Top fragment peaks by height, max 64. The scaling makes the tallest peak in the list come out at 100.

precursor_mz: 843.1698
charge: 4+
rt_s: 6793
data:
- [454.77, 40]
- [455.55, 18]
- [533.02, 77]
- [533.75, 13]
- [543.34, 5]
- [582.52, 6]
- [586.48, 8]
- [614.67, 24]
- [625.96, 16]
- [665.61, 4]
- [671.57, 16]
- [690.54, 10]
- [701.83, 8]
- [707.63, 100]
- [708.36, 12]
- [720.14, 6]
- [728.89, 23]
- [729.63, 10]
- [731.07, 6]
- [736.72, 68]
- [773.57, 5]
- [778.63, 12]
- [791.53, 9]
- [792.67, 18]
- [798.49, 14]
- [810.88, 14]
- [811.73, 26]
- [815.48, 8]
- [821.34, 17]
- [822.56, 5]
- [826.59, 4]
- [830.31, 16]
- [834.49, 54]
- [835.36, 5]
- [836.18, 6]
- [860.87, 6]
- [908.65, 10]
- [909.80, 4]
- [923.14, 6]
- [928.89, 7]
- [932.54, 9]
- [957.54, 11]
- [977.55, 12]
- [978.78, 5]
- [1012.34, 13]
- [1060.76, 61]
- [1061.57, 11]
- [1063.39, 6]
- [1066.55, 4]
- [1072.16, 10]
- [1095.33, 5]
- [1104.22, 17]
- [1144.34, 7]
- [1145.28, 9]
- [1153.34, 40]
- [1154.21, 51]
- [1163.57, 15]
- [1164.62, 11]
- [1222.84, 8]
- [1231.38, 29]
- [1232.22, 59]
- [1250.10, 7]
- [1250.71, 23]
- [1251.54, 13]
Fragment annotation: y3+ +PLK(tmt) 586.48; y5+ +PQ 811.73; y6+ +P 908.65; y6++ 454.77; y7++ +R 533.02; y8++ +Y 614.67; y9++ +N 671.57; y11++ +VD 778.63; y14++ +C(cam)C(cam)M(ox) 1012.34; y15++ +P 1060.76; y15+++ 707.63; y16++ +S 1104.22; y16+++ 736.72; b3+ +(tmt)-SLL 543.34; b4+ +F 690.54; b5+ +T 791.53; b7+ +GE 977.55; b9+ +GE 1163.57; b10+ +S 1250.71; b13++ +PC(cam)C(cam) 834.49; b15++ +M(ox)V 957.54; b17++ +DN 1072.16; b18++ +Y 1153.34; y13-H2O++ 923.14; y6+ isotope 909.80; b9+ isotope 1164.62; b10+ isotope 1251.54
Likeliest peptide: (tmt)-SLLFTGEGESPC(cam)C(cam)M(ox)VDNYRPPQPLK(tmt), 0.99
Formula: C141[13C]8H235N35[15N]2O45S3 | Precursor mass error: -3.2 ppm | Share of listed intensity explained: 60% | Bond coverage: 16 of 24 | Protein: Carbonic anhydrase (cahz, A0A671VMP8) | Protein positions: 227-251

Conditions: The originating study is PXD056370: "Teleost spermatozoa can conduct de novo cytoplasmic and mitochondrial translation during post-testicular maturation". This one is from Sparus aurata. Proteins were subjected to digestion with trypsin. The experiment used CID for fragmentation. Fragment masses are of low resolution, good to about 0.5 m/z.